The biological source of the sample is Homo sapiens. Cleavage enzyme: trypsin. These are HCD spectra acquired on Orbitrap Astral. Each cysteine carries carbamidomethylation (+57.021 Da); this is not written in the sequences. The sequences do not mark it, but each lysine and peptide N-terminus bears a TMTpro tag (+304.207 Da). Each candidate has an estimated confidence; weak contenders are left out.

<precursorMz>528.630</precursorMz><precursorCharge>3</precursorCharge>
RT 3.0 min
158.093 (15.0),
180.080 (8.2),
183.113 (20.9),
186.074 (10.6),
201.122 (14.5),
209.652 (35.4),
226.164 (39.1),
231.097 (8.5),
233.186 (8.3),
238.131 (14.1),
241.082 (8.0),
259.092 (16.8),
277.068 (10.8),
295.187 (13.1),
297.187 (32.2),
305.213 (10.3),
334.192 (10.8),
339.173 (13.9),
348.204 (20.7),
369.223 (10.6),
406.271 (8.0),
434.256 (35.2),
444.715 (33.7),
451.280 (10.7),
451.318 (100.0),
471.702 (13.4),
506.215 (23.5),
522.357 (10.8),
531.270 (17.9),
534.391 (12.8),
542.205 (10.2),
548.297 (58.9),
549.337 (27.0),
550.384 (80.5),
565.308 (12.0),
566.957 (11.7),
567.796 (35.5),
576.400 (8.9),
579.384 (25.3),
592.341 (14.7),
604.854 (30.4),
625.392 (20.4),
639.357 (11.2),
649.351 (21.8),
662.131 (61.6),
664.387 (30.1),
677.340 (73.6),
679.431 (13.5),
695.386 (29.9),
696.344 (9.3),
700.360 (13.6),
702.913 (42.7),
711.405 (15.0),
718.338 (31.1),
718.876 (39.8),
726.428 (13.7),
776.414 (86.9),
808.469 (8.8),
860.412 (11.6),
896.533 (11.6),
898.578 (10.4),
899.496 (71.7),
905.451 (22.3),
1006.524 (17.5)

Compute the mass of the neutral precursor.
1582.868 Da, where the mass equals 3 times (m/z − 1.00728).

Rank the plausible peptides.
ENEVEEVK (99%)

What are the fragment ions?
y1++ at 226.164, cleaved tag at 305.213, b1 at 434.256, y1 at 451.318, b2-NH3 at 531.270, b2 at 548.297, y2 at 550.384, a3 at 649.351, b3 at 677.340, y3 at 679.431, b4 at 776.414, y4 at 808.469, b5 at 905.451

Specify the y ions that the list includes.
y1, y2, y3 and y4.